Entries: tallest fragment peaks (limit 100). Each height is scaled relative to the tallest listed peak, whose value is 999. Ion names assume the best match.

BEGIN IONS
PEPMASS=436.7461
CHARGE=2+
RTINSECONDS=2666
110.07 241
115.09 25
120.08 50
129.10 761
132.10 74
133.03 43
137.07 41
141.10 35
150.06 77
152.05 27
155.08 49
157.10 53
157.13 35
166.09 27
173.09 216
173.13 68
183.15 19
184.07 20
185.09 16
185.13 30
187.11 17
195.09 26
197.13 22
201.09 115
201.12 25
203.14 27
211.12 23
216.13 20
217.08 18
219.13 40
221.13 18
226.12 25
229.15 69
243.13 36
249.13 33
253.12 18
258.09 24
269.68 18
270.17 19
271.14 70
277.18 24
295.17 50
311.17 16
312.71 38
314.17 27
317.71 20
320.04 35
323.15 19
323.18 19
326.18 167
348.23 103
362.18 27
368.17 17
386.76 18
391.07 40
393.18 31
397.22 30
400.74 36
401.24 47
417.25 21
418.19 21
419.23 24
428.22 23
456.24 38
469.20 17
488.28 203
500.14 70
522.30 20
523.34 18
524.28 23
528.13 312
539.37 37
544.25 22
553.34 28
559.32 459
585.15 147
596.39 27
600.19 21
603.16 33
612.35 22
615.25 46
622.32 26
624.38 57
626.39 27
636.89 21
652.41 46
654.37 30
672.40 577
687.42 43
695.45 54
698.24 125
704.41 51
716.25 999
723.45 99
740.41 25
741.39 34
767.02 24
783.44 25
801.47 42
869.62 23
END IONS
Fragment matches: 132.10 = y1 | 417.25 = y3 | 488.28 = y4 | 559.32 = y5 | 672.40 = y6 | 201.09 = b2 | 314.17 = b3 | 456.24 = b5 | 612.35 = b6 | 741.39 = b7 | 243.13 = y2-H2O | 783.44 = y7-H2O | 173.09 = a2 | 428.22 = AARE internal
Possible sequences:
1) AEIAAREL (confidence 99%)
PTMs: none
Calculated monoisotopic mass: 871.4763 Da
Precursor error: +1.5 ppm
Intensity explained: 26%
Backbone bonds with an ion: 6 of 7
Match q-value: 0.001
Protein match: DNA mismatch repair protein Msh3 (MSH3, P20585)
Location: 263-270
Protein's organism: Homo sapiens

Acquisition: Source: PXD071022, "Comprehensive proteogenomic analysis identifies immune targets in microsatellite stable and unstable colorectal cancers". Organism: Homo sapiens. The sample: material: primary tumor tissue (colon); clinical group: colorectal adenocarcinoma; extract: HLA class I peptides (W6/32 immunoprecipitation). Digestion: none; peptides measured without protease treatment. The instrument in this experiment was Orbitrap Ascend.